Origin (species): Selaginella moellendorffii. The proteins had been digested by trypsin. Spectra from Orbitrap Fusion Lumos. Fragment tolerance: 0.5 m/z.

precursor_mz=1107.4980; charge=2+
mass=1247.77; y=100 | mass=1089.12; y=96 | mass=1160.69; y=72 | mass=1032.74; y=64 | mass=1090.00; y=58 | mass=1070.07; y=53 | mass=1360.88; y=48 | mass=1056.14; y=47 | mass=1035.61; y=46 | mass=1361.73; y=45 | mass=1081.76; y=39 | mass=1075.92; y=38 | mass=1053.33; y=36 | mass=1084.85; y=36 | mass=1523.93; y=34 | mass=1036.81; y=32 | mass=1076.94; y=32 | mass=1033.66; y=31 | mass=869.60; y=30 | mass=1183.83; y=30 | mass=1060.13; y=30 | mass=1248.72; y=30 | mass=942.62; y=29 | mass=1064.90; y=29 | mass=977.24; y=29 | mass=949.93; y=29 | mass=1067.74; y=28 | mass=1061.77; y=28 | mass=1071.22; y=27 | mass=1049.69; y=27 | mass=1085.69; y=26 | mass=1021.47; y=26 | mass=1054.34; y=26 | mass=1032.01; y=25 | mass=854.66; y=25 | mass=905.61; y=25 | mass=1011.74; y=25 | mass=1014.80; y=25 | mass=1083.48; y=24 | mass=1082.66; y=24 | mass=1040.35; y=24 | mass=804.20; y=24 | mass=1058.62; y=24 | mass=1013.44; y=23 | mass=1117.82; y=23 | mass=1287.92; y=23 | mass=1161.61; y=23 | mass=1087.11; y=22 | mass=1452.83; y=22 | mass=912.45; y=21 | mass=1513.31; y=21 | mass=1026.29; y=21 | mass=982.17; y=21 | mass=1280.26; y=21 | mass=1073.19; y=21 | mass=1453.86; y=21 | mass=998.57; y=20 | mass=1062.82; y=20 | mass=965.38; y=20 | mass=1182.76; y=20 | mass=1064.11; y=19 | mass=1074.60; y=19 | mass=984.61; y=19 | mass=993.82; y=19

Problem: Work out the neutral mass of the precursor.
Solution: Subtract 1.00728 from the m/z and multiply the result by 2: 2212.981 Da.

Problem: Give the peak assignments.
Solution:
| m/z | ion |
|---|---|
| 869.60 | y7 |
| 1032.74 | y8 |
| 1160.69 | y10 |
| 1247.77 | y11 |
| 1360.88 | y12 |
| 1523.93 | y13 |
| 854.66 | b7 |
| 1182.76 | b11 |
| 1033.66 | y8 isotope |
| 1161.61 | y10 isotope |
| 1248.72 | y11 isotope |
| 1361.73 | y12 isotope |

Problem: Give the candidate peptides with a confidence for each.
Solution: FLELSTYISGAYDDDDSFR
Match probability: 99%
Runners-up: nothing close